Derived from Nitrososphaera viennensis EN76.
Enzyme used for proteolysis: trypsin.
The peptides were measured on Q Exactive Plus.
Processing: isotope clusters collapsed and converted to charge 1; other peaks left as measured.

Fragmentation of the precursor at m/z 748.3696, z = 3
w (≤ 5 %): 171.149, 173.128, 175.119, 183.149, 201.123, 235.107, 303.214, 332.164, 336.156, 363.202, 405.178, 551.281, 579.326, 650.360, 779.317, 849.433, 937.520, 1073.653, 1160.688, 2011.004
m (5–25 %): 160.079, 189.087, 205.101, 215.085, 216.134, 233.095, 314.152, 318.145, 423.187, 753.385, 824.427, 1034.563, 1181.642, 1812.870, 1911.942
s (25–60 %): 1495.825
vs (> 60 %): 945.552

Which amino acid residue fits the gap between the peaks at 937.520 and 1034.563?
The gap equals 97.043 and corresponds to proline (P), which has a residue mass of 97.053.

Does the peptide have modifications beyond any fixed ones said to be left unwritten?
The answer is no.

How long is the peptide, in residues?
Residue count: 20.

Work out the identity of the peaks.
y9+: 1034.563
b2-H2O+: 215.085
y7+: 824.427
b3-H2O+: 314.152
b2+: 233.095
y17+: 1911.942
y6+: 753.385
a2+: 205.101
y10+: 1181.642
y16+: 1812.870
y18+: 2011.004
y15++: 849.433
y1+: 175.119
y2+: 303.214
b3+: 332.164
y8+: 937.520

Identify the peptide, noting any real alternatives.
MTVVDGNNCKFPIAGTYEKR (very strong)

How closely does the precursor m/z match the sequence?
The computed m/z is 748.3698; the error is therefore -0.2 ppm.

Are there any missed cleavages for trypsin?
Missed after K10 and K19; count 2.

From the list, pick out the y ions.
y1, y2, y6, y7, y8, y9, y10, y15, y16, y17 and y18.